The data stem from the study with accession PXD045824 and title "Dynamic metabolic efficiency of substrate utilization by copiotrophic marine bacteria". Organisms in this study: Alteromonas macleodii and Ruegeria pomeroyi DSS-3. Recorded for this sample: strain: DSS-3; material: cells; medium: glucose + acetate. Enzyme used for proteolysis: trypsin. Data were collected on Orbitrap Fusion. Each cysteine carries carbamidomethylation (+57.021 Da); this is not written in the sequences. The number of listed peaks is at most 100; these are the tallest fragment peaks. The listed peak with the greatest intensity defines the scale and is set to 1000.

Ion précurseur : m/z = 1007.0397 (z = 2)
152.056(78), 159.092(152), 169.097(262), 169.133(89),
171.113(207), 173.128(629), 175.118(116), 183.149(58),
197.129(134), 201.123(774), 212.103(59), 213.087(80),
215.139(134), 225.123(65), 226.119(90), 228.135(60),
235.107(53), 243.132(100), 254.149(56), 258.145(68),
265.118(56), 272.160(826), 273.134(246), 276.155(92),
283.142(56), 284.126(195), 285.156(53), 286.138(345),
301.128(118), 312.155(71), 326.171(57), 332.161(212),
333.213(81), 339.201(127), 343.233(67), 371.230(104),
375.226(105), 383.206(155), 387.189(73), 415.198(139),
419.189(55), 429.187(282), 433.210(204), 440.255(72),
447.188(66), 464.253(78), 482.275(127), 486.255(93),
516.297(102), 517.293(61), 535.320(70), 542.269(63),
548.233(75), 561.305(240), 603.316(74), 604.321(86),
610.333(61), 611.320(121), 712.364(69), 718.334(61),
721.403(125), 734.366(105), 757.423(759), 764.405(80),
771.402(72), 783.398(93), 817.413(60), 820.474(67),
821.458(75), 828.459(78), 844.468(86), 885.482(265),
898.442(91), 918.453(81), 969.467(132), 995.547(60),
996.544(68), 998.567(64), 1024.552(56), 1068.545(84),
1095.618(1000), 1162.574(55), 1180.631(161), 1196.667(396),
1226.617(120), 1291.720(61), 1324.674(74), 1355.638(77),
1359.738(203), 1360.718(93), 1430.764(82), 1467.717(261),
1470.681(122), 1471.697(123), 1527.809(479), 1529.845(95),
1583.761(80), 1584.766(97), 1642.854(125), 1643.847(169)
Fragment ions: {"276.16": "y2+ +EK", "375.23": "y3+ +V", "561.31": "y4+ +W", "757.42": "y6+ +PV", "828.46": "y7+ +A", "885.48": "y8+ +G", "998.57": "y9+ +L", "1095.62": "y10+ +P", "1196.67": "y11+ +T", "1359.74": "y12+ +Y", "1430.76": "y13+ +A", "1527.81": "y14+ +P", "764.41": "y14++", "1642.85": "y15+ +D", "201.12": "b2+ +SI", "272.16": "b3+ +A", "371.23": "b4+ +V", "486.26": "b5+ +D", "817.41": "b8+ +PAY", "918.45": "b9+ +T", "258.15": "y2-H2O+", "254.15": "b3-H2O+", "173.13": "a2+", "343.23": "a4+", "169.10": "internal PA", "169.13": "internal PV-CO", "171.11": "internal AV", "197.13": "internal PV", "213.09": "internal DP", "226.12": "internal GAP", "235.11": "internal AY", "265.12": "internal YT", "284.13": "internal DPA", "286.14": "internal AVD", "312.16": "internal VDP", "332.16": "internal PAY", "339.20": "internal PLGA", "383.21": "internal PVW", "415.20": "internal WVE", "433.21": "internal PAYT", "447.19": "internal DPAY", "482.28": "internal PVWV", "535.32": "internal PLGAPV", "611.32": "internal PVWVE", "159.09": "imm(W)", "1643.85": "y15+ isotope"}
Best match: SIAVDPAYTPLGAPVWVEK
Certainty: very strong, 99%
Chemical formula: C95H145N21O27
Calculated monoisotopic mass: 2012.0619 Da
Mass error: +1.5 ppm
Bonds covered: 15 of 18
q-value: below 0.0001
Precursor neutral mass: 2012.065 Da
Order not fixed by the main ion series: S1-I2, P14-V15, E18-K19